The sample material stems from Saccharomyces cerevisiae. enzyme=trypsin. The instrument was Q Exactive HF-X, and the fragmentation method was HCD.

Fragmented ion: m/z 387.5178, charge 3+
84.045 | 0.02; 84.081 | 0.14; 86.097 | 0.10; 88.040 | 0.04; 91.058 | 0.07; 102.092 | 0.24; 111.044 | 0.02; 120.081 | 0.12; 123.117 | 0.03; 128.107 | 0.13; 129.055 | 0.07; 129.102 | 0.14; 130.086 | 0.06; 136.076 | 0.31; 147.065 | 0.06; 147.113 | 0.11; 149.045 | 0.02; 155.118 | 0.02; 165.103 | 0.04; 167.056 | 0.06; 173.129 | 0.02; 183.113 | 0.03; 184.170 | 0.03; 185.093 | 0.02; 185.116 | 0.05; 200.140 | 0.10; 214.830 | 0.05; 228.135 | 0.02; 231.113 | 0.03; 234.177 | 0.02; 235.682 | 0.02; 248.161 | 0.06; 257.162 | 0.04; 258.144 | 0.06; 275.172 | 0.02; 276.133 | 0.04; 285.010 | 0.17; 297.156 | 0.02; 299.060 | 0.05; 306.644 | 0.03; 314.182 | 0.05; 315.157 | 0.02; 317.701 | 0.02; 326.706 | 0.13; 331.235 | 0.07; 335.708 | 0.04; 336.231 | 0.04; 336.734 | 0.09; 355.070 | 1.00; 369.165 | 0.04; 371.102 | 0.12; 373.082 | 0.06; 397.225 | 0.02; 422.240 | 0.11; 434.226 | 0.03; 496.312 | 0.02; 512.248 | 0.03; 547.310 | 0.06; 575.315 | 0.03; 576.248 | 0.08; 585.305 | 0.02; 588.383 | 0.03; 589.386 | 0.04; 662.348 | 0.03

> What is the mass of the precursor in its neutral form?
Taking the proton mass 1.00728 off the m/z and then multiplying by 3 gives 1159.532 Da.

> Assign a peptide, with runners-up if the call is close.
KNAM(+15.99)DYFQK
Estimated confidence: fairly high, 95%

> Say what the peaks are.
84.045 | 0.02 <imm(Q-NH3)>; 84.081 | 0.14 <imm(K-NH3)>; 86.097 | 0.10 <?>; 88.040 | 0.04 <imm(D)>; 91.058 | 0.07 <?>; 102.092 | 0.24 <?>; 111.044 | 0.02 <?>; 120.081 | 0.12 <imm(F)>; 123.117 | 0.03 <?>; 128.107 | 0.13 <?>; 129.055 | 0.07 <?>; 129.102 | 0.14 <y1-H2O>; 130.086 | 0.06 <y1-NH3>; 136.076 | 0.31 <imm(Y)>; 147.065 | 0.06 <?>; 147.113 | 0.11 <y1>; 149.045 | 0.02 <?>; 155.118 | 0.02 <?>; 165.103 | 0.04 <?>; 167.056 | 0.06 <?>; 173.129 | 0.02 <?>; 183.113 | 0.03 <?>; 184.170 | 0.03 <?>; 185.093 | 0.02 <?>; 185.116 | 0.05 <?>; 200.140 | 0.10 <?>; 214.830 | 0.05 <?>; 228.135 | 0.02 <?>; 231.113 | 0.03 <b4++>; 234.177 | 0.02 <?>; 235.682 | 0.02 <?>; 248.161 | 0.06 <?>; 257.162 | 0.04 <y2-H2O>; 258.144 | 0.06 <y2-NH3>; 275.172 | 0.02 <y2>; 276.133 | 0.04 <?>; 285.010 | 0.17 <?>; 297.156 | 0.02 <b3-NH3>; 299.060 | 0.05 <?>; 306.644 | 0.03 <?>; 314.182 | 0.05 <b3>; 315.157 | 0.02 <?>; 317.701 | 0.02 <?>; 326.706 | 0.13 <?>; 331.235 | 0.07 <?>; 335.708 | 0.04 <?>; 336.231 | 0.04 <?>; 336.734 | 0.09 <?>; 355.070 | 1.00 <?>; 369.165 | 0.04 <?>; 371.102 | 0.12 <?>; 373.082 | 0.06 <?>; 397.225 | 0.02 <?>; 422.240 | 0.11 <y3>; 434.226 | 0.03 <?>; 496.312 | 0.02 <?>; 512.248 | 0.03 <b5-CH4SO>; 547.310 | 0.06 <?>; 575.315 | 0.03 <?>; 576.248 | 0.08 <b5>; 585.305 | 0.02 <y4>; 588.383 | 0.03 <?>; 589.386 | 0.04 <?>; 662.348 | 0.03 <?>

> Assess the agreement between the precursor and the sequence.
Calc. m/z 387.5183, error -1.4 ppm.